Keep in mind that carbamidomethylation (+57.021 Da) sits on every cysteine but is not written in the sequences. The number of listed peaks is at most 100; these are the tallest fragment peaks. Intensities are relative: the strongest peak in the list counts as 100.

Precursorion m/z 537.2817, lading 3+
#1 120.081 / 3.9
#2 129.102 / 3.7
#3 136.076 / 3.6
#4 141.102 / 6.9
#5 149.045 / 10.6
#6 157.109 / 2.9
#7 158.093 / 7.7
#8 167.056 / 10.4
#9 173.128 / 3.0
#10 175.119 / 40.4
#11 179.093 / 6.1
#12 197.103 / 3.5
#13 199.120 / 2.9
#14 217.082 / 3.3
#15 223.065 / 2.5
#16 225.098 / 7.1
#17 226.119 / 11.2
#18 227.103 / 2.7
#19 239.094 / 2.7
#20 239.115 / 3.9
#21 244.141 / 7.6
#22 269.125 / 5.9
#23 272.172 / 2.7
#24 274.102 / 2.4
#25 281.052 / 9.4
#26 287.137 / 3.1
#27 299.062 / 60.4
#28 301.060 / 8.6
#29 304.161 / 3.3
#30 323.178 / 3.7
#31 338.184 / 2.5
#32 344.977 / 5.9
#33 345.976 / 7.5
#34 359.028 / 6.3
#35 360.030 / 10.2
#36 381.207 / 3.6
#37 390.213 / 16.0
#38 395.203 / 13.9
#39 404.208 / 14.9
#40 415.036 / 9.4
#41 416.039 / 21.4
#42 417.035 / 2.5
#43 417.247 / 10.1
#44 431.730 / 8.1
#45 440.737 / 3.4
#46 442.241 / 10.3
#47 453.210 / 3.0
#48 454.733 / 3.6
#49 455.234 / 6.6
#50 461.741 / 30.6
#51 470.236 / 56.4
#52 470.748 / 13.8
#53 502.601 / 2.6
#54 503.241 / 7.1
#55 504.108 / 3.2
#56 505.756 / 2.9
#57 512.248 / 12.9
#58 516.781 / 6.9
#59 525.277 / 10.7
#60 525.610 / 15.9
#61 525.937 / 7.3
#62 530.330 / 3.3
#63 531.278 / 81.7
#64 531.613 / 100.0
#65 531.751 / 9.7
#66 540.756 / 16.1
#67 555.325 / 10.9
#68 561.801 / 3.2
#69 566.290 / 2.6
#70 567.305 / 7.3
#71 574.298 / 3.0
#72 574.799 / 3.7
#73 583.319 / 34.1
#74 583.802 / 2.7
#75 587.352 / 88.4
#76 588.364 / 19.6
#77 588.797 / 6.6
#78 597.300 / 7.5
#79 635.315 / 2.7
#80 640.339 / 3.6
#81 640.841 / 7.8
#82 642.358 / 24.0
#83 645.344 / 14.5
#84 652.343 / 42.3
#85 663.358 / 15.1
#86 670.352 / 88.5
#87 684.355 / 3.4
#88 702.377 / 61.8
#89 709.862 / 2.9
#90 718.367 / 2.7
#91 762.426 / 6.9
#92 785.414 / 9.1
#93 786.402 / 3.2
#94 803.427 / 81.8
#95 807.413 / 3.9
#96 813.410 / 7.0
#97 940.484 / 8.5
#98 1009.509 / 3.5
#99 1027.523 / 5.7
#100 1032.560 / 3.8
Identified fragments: 531.613 p-17^3; 670.352 b6; 587.352 y5; 803.427 y7; 531.278 p-18^3; 702.377 y6; 470.236 b4; 652.343 b6-18; 175.119 y1; 583.319 b5; 461.741 y8-18^2; 642.358 a6; 588.364 y5 13C; 540.756 b10^2; 404.208 b7^2; 395.203 b7-18^2; 470.748 y8^2; 512.248 b9^2; 555.325 a5; 442.241 a4; 417.247 y3; 531.751 b10-18^2; 785.414 y7-18; 940.484 y8; 158.093 y1-17; 244.141 b2; 597.300 b11^2; 503.241 b9-18^2; 225.098 int(SH); 1027.523 y9; 239.115 int(HT); 807.413 b7; 323.178 b3-18; 454.733 b8^2; 1009.509 y9-18; 197.103 int(SH-28); 217.082 int(TD); 304.161 y2; 530.330 y4; 786.402 y7-17; 561.801 y10-18^2; 287.137 y2-17; 453.210 b4-17; 157.109 y1-18; 505.756 y9-17^2; 718.367 b13^2; 227.103 int(PE); 566.290 b5-17; 338.184 int(LSH); 274.102 int(TDG)
Peptide call: RSPELSHTDGLIER
Probability correct: 99%
Formula: C67H112N22O24 | Error: +0.8 ppm | Share of listed intensity explained: 71% | Bond coverage: 11 of 13 | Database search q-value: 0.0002 | Neutral mass: 1608.823 Da

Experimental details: The sample comes from Mycobacterium tuberculosis TBR27. Recorded for this sample: material: inner membrane domain fraction; medium: Middlebrook 7H9 with OADC. The protease used was trypsin. Acquisition instrument: Q Exactive.